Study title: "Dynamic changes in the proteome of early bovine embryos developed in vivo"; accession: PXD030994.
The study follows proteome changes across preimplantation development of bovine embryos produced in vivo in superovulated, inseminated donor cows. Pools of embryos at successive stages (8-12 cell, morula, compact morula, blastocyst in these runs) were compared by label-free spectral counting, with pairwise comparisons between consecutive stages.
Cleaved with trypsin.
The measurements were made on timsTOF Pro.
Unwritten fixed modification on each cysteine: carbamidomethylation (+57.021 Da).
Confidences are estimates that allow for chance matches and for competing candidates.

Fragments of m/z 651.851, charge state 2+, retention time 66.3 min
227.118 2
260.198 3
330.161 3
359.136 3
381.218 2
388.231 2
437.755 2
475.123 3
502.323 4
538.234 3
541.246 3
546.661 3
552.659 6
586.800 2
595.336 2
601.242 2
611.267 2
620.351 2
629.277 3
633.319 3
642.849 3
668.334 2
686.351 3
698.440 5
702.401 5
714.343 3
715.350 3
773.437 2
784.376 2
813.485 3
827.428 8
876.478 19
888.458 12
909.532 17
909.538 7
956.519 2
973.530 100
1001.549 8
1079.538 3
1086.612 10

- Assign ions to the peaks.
  260.20 [y2 +LK], 502.32 [y4 +EI], 876.48 [y7 +NM(+15.99)L], 973.53 [y8 +P], 1086.61 [y9 +L], 330.16 [b3 +TDL], 698.44 [y6-64], 909.53 [y8-64], 642.85 [p-18^2+], 359.14 [PNM(+15.99) internal], 714.34 [PNM(+15.99)LEI internal]

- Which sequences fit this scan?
  * TDLPNM(+15.99)LEILK, probability 99%

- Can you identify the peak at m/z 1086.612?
  The ion y9 accounts for m/z 1086.612: the last 9 residues (LPNMLEILK), charge 1+.

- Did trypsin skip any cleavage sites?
  No, none.

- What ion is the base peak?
  It is y8 at m/z 973.530: the last 8 residues (PNMLEILK), charge 1+.